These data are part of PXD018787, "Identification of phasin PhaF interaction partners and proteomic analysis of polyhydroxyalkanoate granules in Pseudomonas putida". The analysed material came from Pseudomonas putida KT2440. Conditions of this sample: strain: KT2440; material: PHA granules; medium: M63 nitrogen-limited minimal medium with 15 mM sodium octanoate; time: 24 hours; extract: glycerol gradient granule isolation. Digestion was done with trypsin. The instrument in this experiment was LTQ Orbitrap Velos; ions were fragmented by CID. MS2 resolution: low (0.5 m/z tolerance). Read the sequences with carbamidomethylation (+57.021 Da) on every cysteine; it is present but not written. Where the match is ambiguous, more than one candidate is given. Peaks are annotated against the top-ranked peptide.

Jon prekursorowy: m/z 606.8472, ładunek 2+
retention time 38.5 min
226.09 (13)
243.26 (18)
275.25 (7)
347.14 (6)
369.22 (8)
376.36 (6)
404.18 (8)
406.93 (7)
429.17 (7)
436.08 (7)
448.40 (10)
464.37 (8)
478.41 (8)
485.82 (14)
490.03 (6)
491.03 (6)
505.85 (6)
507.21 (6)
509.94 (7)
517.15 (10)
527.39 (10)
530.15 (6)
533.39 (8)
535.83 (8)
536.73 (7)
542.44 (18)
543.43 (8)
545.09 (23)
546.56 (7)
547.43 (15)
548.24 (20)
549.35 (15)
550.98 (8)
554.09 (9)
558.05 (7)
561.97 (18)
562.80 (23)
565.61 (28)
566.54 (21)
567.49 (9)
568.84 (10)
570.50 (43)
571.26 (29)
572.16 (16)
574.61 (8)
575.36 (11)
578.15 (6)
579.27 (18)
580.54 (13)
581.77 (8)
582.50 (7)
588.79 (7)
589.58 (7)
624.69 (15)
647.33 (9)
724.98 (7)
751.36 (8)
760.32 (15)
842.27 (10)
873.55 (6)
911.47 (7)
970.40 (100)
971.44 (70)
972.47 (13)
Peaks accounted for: {"275.25": "y2 +QK", "376.36": "y3 +T", "548.24": "y5 +TA", "647.33": "y6 +V", "760.32": "y7 +L", "873.55": "y8 +L", "970.40": "y9 +P", "485.82": "y9(2+)", "243.26": "b2 +NQ", "429.17": "y4-H2O", "530.15": "y5-H2O", "226.09": "b2-NH3", "436.08": "b4-NH3", "971.44": "y9 iso1"}
Shortlist:
- NQPLLVTATQK, high
Modifications: none
Calculated monoisotopic mass: 1211.6874 Da
Precursor error: -6.2 ppm
Protein match: Urea ABC transporter, permease protein (urtC, Q88DI2)